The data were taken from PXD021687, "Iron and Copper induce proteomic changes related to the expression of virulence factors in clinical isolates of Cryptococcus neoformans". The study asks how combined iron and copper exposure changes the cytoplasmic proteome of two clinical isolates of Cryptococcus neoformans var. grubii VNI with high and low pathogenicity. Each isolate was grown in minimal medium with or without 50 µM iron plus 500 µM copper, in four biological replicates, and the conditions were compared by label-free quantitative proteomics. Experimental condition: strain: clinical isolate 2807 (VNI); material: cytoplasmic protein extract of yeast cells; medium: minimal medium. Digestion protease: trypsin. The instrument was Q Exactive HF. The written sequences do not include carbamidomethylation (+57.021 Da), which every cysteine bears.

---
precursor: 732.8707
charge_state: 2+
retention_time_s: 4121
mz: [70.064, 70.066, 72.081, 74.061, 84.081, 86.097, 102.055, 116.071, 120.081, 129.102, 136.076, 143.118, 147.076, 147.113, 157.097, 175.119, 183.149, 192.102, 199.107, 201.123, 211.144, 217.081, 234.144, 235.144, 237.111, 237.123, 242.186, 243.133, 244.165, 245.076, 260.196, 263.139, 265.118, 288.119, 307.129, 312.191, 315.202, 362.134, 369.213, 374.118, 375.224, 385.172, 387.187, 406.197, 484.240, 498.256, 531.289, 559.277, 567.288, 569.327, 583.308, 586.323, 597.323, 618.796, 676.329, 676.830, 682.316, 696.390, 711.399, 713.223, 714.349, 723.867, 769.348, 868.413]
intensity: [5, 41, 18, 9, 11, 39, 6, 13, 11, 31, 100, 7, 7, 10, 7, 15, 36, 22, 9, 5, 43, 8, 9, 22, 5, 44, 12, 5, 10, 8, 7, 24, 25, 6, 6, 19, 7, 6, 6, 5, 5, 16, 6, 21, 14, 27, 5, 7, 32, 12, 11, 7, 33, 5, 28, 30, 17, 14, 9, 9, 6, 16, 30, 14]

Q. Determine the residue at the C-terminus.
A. It is arginine (R).

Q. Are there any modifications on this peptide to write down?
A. Nope.

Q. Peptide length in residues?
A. Length: 14 residues.

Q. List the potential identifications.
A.
1. LPTGEVVSDGTSFR [99%]

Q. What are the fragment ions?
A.
70.066: imm. P
72.081: imm. V
74.061: imm. T
86.097: imm. L/I
102.055: imm. E
120.081: imm. F
175.119: y1
183.149: a2
199.107: int(PT)
211.144: b2
288.119: int(TGE)
312.191: b3
369.213: b4
385.172: int(PTGE)
387.187: int(TGEV)
484.240: y9^2
498.256: b5
567.288: y5
569.327: a6
583.308: int(PTGEVV)
597.323: b6
618.796: y12-18^2
676.329: y13^2
676.830: y13^2+i
682.316: y6
696.390: b7
723.867: precursor-18^2
769.348: y7
868.413: y8

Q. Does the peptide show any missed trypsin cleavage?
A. Zero missed sites.

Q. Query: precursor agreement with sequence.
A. Error in ppm: +0.8 (calculated m/z 732.8701).

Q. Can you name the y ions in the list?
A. y1, y5, y6, y7, y8, y9 and y13.